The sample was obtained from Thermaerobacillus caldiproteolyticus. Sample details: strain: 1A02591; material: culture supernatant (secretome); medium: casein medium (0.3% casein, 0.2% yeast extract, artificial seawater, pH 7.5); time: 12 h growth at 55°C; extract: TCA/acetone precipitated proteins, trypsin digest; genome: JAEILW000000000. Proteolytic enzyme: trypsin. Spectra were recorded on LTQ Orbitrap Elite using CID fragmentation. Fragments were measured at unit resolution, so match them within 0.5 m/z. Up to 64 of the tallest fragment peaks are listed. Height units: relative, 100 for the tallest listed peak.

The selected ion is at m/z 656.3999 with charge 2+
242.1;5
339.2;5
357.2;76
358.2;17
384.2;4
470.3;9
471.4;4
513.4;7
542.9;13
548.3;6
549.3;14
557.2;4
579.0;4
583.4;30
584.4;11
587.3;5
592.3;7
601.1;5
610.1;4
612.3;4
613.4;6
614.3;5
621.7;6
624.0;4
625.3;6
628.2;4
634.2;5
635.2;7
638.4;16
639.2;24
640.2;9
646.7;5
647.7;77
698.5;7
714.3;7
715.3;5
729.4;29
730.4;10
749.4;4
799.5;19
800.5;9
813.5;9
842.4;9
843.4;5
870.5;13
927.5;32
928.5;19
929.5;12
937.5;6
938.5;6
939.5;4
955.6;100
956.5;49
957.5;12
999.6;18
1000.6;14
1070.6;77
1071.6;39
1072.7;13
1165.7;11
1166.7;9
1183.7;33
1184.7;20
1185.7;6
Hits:
* KIAAETDLIPLK: 0.99
Formula: C60H106N14O18 | Intensity explained: 73% | Bond coverage: 10 of 11 | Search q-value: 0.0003 | Protein: Putative phosphoesterase HNR31_001748 (HNR31_001748, A0A7V9Z6H1) | Location: 57-68 | Taxon: Thermaerobacillus caldiproteolyticus
Fragment matches:
- 339.2: y3-H2O
- 357.2: y3
- 358.2: y3 isotope
- 384.2: b4
- 470.3: y4
- 513.4: b5
- 583.4: y5
- 584.4: y5 isotope
- 592.3: y11++
- 614.3: b6
- 647.7: parent-H2O++
- 698.5: y6
- 729.4: b7
- 730.4: b7 isotope
- 799.5: y7
- 800.5: y7 isotope
- 842.4: b8
- 843.4: b8 isotope
- 928.5: y8
- 929.5: y8 isotope
- 937.5: b9-H2O
- 938.5: b9-NH3
- 939.5: b9-NH3 isotope
- 955.6: b9
- 956.5: b9 isotope
- 999.6: y9
- 1000.6: y9 isotope
- 1070.6: y10
- 1071.6: y10 isotope
- 1165.7: b11
- 1183.7: y11
- 1184.7: y11 isotope